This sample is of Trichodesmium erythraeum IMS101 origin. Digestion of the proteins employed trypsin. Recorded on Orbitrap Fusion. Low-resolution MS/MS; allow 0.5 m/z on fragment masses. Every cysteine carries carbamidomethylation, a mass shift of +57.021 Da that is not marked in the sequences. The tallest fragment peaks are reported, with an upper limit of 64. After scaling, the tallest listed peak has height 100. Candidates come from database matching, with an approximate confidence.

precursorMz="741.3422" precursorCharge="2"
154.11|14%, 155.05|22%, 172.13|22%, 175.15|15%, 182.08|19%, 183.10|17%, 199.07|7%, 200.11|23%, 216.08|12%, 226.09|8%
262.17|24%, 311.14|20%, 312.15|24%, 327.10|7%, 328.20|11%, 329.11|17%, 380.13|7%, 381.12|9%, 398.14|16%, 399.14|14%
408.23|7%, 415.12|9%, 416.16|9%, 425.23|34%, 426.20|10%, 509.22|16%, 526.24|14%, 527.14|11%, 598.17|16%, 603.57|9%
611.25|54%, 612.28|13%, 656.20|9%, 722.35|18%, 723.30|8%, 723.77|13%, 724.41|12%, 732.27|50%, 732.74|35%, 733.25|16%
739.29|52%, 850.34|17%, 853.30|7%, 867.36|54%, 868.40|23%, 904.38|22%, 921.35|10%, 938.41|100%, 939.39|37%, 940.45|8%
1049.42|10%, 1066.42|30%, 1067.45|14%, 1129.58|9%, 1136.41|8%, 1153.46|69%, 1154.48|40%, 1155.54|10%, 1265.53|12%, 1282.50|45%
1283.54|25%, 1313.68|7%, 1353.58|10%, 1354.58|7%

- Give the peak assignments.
  a2 172.13, y1 175.15, b2-H2O 182.08, b2 200.11, y2 262.17, b3-H2O 311.14, b3-NH3 312.15, b3 329.11, b4-H2O 398.14, y3-NH3 408.23, b4 416.16, y3 425.23, y3 isotope 426.20, b5-H2O 526.24, b6-NH3 598.17, y4 611.25, y4 isotope 612.28, y5-NH3 722.35, y5-NH3 isotope 723.30, prec-H2O^2+ 732.27, y5 739.29, y6-NH3 850.34, b8-H2O 853.30, y6 867.36, y6 isotope 868.40, y7-NH3 921.35, y7 938.41, y7 isotope 939.39, y8-NH3 1049.42, y8 1066.42, y8 isotope 1067.45, y9-NH3 1136.41, y9 1153.46, y9 isotope 1154.48, y10-NH3 1265.53, y10 1282.50, y10 isotope 1283.54, y11 1353.58, y11 isotope 1354.58

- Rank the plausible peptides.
  QAESQAQQWYSR
Probability: 0.99